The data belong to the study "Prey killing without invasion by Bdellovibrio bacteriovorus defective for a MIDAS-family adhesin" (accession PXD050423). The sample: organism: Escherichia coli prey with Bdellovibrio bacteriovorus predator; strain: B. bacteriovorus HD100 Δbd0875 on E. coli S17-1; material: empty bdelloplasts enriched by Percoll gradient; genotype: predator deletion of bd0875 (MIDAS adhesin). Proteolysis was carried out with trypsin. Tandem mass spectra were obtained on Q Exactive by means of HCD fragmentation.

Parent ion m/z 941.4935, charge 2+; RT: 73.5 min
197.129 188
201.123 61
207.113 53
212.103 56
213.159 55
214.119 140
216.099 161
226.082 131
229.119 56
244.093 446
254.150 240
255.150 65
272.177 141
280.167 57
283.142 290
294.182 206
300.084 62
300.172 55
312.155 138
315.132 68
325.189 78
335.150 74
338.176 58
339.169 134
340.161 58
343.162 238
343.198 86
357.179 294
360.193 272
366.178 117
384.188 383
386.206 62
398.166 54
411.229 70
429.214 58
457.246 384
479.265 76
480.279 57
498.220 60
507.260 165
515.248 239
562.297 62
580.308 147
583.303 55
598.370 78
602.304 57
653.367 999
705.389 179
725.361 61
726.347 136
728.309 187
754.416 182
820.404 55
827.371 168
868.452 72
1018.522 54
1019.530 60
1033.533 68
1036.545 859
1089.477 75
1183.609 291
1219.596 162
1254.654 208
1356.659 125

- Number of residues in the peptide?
  17 residues.

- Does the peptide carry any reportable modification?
  No modifications to list.

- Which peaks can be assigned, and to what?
  294.182 = y2, 457.246 = y3, 653.367 = y5, 754.416 = y6, 868.452 = y7, 1036.545 = y9, 1183.609 = y10, 1254.654 = y11, 386.206 = b4, 515.248 = b5, 1019.530 = y9-NH3, 583.303 = y10-H2O^2, 254.150 = b3-H2O, 498.220 = b5-NH3, 283.142 = int(PAN), 339.169 = int(NEI-H2O), 343.162 = int(VNE), 357.179 = int(NEI), 360.193 = int(PVY), 384.188 = int(PANT), 507.260 = int(PVYF), 580.308 = int(PANTPV)

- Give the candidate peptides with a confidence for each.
  ATVNEIAFPANTPVYFK (high)